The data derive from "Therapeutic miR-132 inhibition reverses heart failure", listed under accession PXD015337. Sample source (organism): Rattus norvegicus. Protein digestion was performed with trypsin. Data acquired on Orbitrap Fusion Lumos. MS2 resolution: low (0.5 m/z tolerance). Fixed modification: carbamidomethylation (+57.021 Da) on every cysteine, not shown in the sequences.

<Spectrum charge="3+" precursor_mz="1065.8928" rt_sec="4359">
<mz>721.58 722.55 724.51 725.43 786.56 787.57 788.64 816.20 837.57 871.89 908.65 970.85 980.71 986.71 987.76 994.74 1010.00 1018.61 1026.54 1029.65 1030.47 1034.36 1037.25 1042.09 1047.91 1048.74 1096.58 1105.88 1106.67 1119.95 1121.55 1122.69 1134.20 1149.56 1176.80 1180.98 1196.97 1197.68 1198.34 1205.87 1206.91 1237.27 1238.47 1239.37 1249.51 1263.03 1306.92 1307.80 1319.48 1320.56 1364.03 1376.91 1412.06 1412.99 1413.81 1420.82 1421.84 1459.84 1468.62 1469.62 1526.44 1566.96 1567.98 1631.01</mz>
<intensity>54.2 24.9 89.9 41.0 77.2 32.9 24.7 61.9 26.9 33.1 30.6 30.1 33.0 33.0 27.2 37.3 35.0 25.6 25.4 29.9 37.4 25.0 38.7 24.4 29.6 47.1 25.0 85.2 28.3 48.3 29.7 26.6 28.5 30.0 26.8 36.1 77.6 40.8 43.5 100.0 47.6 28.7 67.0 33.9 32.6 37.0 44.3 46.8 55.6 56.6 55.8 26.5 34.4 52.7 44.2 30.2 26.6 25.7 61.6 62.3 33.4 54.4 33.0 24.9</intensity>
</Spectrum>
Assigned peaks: 721.58 [b7] | 722.55 [b7 13C] | 786.56 [y7] | 787.57 [y7 13C] | 986.71 [y9] | 1096.58 [b22-H2O^2] | 1105.88 [b22^2] | 1149.56 [b23^2] | 1205.87 [b24^2] | 1238.47 [y24^2] | 1263.03 [b25^2] | 1319.48 [b26^2] | 1412.06 [b28^2] | 1468.62 [b29^2] | 1469.62 [y29^2]
Candidate peptides: {"RTVPPAVPGVTFLSGGQSEEEASINLNAINK": "strong, 90%"}
Chemical formula: C139H227N39O47; Monoisotopic mass: 3194.6572 Da; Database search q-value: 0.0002; Residues the ladder does not order: R1-T2, V3-V7, P8-A22, N27-A28, N30-K31